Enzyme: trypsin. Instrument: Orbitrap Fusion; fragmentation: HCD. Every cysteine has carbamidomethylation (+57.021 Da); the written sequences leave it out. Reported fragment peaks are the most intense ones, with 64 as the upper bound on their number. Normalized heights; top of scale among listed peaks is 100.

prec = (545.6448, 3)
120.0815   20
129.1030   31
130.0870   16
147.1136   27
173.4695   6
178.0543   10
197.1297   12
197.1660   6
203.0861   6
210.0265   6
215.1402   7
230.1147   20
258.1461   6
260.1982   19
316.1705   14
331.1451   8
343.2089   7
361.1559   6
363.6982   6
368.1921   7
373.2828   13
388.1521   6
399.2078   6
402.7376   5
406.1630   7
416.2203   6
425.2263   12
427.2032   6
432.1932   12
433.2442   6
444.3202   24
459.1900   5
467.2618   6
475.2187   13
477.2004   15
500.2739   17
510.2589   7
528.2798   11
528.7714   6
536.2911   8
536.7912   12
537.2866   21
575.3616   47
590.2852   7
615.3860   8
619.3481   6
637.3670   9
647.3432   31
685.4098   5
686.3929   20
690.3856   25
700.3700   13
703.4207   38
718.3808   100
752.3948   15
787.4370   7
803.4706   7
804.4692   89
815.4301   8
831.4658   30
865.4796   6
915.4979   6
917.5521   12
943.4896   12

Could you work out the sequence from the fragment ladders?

For precursor m/z 545.6448 and charge 3+: neutral mass 1633.913 Da.

y series, read from the C-terminus, beginning at water plus a proton (19.018):
y1 147.1136: +128.0958 = K
y2 260.1982: +113.0846 = L/I
y3 373.2828: +113.0846 = L/I
y4 444.3202: +71.0374 = A
y5 575.3616: +131.0414 = M
y6 703.4207: +128.0591 = Q
y7 804.4692: +101.0485 = T
y8 917.5521: +113.0829 = L/I
The whole peptide (MH+) lies 717.37 above the last y ion, matching a gap that this step does not resolve

Take a proton (1.007) as the start and read the b series from the N-terminus:
b ion 500.2739: +499.2666 = a gap that this step does not resolve
b ion 647.3432: +147.0693 = F
b ion 718.3808: +71.0376 = A
b ion 831.4658: +113.0850 = L/I

Reading, N- to C-terminus: [499.2666]FALTQMALLK (unresolved stretches are given as masses). L is written for L/I.

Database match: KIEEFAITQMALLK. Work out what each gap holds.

The gap of 499.2666 is KIEE, calculated 499.264.
Total: 1633.911 Da calculated, 1633.913 Da from the precursor.

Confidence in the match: high, 99%
Annotation: 147.1136: y1 +K | 260.1982: y2 +L | 373.2828: y3 +L | 444.3202: y4 +A | 575.3616: y5 +M | 703.4207: y6 +Q | 804.4692: y7 +T | 402.7376: y7^2 | 917.5521: y8 +I | 500.2739: b4 | 647.3432: b5 +F | 718.3808: b6 +A | 831.4658: b7 +I | 129.1030: y1-H2O | 130.0870: y1-NH3 | 686.3929: y6-NH3 | 787.4370: y7-NH3 | 700.3700: b6-H2O | 619.3481: a5 | 690.3856: a6 | 803.4706: a7 | 197.1297: internal-IT-H2O | 203.0861: internal-MA | 215.1402: internal-IT | 230.1147: internal-TQ | 316.1705: internal-MAL | 331.1451: internal-QMA | 361.1559: internal-TQM | 388.1521: internal-EEF-H2O | 406.1630: internal-EEF | 432.1932: internal-TQMA | 433.2442: internal-FAIT | 477.2004: internal-EEFA | 120.0815: imm. F